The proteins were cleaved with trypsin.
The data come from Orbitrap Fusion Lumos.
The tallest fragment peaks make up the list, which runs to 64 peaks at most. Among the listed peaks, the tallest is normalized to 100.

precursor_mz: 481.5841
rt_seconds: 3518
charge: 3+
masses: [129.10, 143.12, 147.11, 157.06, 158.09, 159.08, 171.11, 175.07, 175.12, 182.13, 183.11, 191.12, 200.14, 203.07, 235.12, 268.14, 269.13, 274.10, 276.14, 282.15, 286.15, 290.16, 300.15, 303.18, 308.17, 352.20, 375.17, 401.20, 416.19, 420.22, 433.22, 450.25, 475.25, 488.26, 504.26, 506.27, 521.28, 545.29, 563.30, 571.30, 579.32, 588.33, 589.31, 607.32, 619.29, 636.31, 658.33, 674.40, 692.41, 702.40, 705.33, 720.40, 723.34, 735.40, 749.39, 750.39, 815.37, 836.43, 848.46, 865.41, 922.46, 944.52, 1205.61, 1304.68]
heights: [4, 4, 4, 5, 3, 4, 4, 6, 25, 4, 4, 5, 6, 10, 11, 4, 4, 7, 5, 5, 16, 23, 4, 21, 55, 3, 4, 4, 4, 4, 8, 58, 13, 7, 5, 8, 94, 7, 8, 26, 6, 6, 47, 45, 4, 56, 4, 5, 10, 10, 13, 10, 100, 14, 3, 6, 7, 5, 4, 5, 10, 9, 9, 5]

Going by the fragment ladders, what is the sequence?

The precursor sits at m/z 481.5841 with charge 3+, so the neutral mass is 1441.730 Da.

We read the y series from the C-terminus, starting from water plus a proton (19.018):
y1 175.12: +156.10 = R
y2 303.18: +128.06 = Q
y3 450.25: +147.07 = F
y4 521.28: +71.03 = A
y5 636.31: +115.03 = D
y6 723.34: +87.03 = S
y7 836.43: +113.09 = L/I
MH+ minus the last y ion: 606.31 = residues left unassigned

b series, N-terminal residue first, counted from a proton (1.007):
b2 171.11: +170.10 = perhaps A + V, or G + L/I (order unknown)
b3 308.17: +137.06 = H
b5 506.27: +198.10 = perhaps P + T (order unknown)
b6 607.32: +101.05 = T
b7 720.40: +113.08 = L/I
b9 922.46: +202.06 = perhaps A + M, or D + S (order unknown)

Reading, N- to C-terminus: (170.10 Da)H(198.10 Da)TLSDAFQR (unresolved stretches are given as masses). Leu and Ile weigh the same, so both are written L.

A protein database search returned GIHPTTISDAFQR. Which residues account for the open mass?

- GI: calculated 170.106, observed 170.10
- PT: calculated 198.100, observed 198.10
Whole peptide: calculated 1441.731 Da, measured 1441.730.

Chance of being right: 0.99
Annotated peaks: y1 = 175.12, y2 = 303.18, y3 = 450.25, y4 = 521.28, y5 = 636.31, y6 = 723.34, y7 = 836.43, b2 = 171.11, b3 = 308.17, b5 = 506.27, b6 = 607.32, b7 = 720.40, b9 = 922.46, y1-NH3 = 158.09, y2-NH3 = 286.15, y3-NH3 = 433.22, y4-NH3 = 504.26, y5-NH3 = 619.29, y6-H2O = 705.33, b3-H2O = 290.16, b5-H2O = 488.26, b6-H2O = 589.31, b7-H2O = 702.40, a2 = 143.12, a6 = 579.32, a7 = 692.41, int(SD-CO) = 175.07, int(SD) = 203.07, int(HP) = 235.12, int(SDA) = 274.10, int(FQ) = 276.14